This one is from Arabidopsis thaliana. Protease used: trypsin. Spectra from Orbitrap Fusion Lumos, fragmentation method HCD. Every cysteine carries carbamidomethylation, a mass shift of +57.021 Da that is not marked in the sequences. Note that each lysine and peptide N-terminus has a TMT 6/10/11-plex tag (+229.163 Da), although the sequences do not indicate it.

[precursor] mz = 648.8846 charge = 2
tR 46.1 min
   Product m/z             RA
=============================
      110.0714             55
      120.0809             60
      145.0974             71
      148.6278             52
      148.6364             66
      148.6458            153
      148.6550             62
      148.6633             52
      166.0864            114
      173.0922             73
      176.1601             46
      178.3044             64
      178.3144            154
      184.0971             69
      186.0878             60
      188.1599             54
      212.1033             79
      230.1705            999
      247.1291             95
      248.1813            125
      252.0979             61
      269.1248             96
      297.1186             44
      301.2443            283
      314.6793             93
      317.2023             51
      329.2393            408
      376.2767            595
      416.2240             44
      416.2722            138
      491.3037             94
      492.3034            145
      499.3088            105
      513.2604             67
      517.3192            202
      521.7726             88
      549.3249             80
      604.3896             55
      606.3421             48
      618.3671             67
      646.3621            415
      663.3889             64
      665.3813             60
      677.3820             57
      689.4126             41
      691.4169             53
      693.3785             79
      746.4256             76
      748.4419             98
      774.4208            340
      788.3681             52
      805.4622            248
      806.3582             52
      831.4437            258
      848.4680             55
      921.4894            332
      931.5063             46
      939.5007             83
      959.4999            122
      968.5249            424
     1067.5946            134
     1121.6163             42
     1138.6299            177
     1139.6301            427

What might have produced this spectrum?
VYGGSLDK (99%)

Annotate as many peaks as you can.
| m/z | ion |
|---|---|
| 230.1705 | intact tag |
| 301.2443 | a(1) |
| 329.2393 | b(1) |
| 376.2767 | y(1) |
| 491.3037 | y(2) |
| 492.3034 | b(2) |
| 549.3249 | b(3) |
| 604.3896 | y(3) |
| 606.3421 | b(4) |
| 665.3813 | a(5) |
| 691.4169 | y(4) |
| 693.3785 | b(5) |
| 748.4419 | y(5) |
| 805.4622 | y(6) |
| 921.4894 | b(7) |
| 968.5249 | y(7) |

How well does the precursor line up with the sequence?
From the calculated m/z, 648.8818, an error of +4.3 ppm follows.

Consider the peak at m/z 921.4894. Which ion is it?
m/z 921.4894 is assigned as b(7), that is, the first 7 residues (VYGGSLD), charge 1+.

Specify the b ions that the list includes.
b1, b2, b3, b4, b5 and b7.